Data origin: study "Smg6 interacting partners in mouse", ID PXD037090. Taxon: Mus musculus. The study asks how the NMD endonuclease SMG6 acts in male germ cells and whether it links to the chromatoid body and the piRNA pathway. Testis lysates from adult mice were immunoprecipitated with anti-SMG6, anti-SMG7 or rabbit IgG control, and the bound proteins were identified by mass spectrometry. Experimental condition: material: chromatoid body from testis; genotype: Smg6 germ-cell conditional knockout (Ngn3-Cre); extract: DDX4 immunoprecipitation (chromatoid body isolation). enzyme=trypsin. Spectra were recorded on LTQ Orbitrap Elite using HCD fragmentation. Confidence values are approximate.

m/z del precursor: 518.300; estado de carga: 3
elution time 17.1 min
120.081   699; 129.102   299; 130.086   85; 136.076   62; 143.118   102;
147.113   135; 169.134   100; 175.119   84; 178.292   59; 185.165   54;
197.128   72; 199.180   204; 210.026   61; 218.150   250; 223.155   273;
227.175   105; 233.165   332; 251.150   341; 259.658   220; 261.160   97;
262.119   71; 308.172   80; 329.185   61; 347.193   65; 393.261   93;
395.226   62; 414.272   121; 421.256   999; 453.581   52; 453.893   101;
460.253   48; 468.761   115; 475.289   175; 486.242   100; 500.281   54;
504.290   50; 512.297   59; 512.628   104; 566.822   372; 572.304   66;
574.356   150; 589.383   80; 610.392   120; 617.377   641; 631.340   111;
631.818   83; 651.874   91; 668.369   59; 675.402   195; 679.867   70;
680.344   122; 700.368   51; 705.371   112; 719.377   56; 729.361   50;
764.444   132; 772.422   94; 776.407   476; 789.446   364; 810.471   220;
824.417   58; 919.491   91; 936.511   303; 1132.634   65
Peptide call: HLGLPVFNTVKEAK (0.99)
Modified residues: none | Formula: C72H117N19O19 | Share of listed intensity explained: 69% | Backbone bonds with an ion: 12 of 13 | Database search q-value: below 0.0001 | Source protein: Succinate--CoA ligase [ADP/GDP-forming] subunit alpha, mitochondrial (Suclg1, Q9WUM5) | Location: 95-108
Ion assignments: {"y1": 147.113, "y2": 218.150, "y3": 347.193, "y4": 475.289, "y5": 574.356, "y6": 675.402, "y7": 789.446, "y7++": 395.226, "y8": 936.511, "y8++": 468.761, "y10": 1132.634, "y10++": 566.822, "y12++": 651.874, "b2": 251.150, "b3": 308.172, "b4": 421.256, "b5++": 259.658, "b6": 617.377, "b7": 764.444, "b12++": 668.369, "y1-H2O": 129.102, "y1-NH3": 130.086, "y3-H2O": 329.185, "y7-NH3": 772.422, "y8-NH3": 919.491, "y8-NH3++": 460.253, "a2": 223.155, "a4": 393.261, "a6": 589.383, "prec-H2O+++": 512.297, "prec-NH3+++": 512.628, "int. PV-CO": 169.134, "int. PV": 197.128, "int. FN": 262.119, "immonium F": 120.081}